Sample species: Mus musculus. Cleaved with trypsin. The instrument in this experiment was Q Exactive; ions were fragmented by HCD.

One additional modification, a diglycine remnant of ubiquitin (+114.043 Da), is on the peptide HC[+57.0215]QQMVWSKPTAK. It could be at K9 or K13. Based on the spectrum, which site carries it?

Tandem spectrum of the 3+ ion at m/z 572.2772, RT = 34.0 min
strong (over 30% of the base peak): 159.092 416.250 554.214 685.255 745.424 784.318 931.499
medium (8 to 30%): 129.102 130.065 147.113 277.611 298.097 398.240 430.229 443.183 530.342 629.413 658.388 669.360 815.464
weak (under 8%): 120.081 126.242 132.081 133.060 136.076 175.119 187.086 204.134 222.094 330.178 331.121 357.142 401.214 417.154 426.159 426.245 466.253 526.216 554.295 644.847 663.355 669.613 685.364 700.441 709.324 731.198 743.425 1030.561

The site is K9, that is, HC[+57.0215]QQMVWSK[+114.0429]PTAK. y1 at 147.113 and y4 at 416.250 can be matched with the modification on K9, but not with it on K13.

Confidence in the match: firm
Fragment assignments: y1-H2O 129.102, y1 147.113, W immonium 159.092, b4(2+) 277.611, b2 298.097, internal SK[+114.0429] 330.178, y4-H2O 398.240, y4 416.250, internal C[+57.0215]QQ 417.154, b3 426.159, y7(2+) 466.253, a4 526.216, b4 554.214, y5 658.388, b5 685.255, y6 745.424, b6 784.318, y7 931.499, y8 1030.561